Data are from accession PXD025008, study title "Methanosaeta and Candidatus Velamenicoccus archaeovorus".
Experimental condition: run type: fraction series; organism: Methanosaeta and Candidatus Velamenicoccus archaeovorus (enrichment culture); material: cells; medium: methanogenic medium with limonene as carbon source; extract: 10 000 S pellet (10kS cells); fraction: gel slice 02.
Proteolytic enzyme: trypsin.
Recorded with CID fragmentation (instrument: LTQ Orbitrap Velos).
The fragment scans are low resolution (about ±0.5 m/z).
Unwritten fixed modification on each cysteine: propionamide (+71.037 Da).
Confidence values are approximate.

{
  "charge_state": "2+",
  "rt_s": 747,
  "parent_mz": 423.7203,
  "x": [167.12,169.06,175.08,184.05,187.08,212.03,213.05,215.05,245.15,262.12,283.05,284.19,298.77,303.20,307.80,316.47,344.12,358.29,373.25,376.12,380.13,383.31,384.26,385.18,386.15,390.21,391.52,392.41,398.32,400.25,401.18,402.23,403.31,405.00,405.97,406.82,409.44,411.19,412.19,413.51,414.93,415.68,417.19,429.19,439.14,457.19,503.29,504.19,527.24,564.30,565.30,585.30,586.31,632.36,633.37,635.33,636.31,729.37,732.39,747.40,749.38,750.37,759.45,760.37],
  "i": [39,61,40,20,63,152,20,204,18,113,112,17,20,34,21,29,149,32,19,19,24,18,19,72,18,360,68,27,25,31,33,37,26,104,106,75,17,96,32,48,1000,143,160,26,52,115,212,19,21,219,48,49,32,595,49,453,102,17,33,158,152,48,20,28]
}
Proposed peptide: VDEIQSR
Match probability: 99%
Elemental formula: C34H59N11O14; Monoisotopic mass: 845.4243 Da; Mass error: +2.1 ppm; Observed mass: 845.426 Da
Interpreted peaks: 175.08 y(1), 187.08 a(2), 215.05 b(2), 262.12 y(2), 344.12 b(3), 390.21 y(3), 414.93 precursor-H2O(2+), 415.68 precursor-NH3(2+), 429.19 a(4), 439.14 b(4)-H2O, 457.19 b(4), 503.29 y(4), 504.19 y(4) 13C, 585.30 b(5), 632.36 y(5), 633.37 y(5) 13C, 729.37 y(6)-H2O, 747.40 y(6)